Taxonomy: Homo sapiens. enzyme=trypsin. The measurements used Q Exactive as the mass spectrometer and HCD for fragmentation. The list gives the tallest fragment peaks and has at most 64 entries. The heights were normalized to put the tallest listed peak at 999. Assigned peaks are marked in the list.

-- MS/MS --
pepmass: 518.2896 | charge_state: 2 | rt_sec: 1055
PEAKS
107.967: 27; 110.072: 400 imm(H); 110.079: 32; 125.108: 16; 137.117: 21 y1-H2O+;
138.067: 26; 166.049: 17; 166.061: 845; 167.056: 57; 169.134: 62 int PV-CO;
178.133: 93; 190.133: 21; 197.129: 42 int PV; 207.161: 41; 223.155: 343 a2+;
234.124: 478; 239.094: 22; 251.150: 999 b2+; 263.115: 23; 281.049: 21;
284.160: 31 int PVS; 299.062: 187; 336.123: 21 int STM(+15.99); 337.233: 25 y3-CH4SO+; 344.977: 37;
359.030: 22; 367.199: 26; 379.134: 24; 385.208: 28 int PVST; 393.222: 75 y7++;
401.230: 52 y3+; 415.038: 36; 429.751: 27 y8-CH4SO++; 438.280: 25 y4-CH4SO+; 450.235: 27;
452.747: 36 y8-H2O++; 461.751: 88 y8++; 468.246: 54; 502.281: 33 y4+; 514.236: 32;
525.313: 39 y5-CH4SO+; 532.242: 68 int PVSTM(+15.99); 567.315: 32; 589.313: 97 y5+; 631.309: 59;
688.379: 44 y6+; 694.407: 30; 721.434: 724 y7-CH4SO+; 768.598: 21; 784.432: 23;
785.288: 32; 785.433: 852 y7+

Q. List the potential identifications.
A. IHPVSTM(+15.99)VK(+8.01), secure

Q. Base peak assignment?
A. Ion b2+ is the peak at m/z 251.150: the first 2 residues (IH), charge 1+.

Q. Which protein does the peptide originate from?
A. L-lactate dehydrogenase B chain (LDHB, P07195), residues 271 to 279.

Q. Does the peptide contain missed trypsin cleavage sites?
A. Missed sites: 0.

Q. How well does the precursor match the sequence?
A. Using the theoretical m/z of 518.2910, one obtains an error of -2.7 ppm.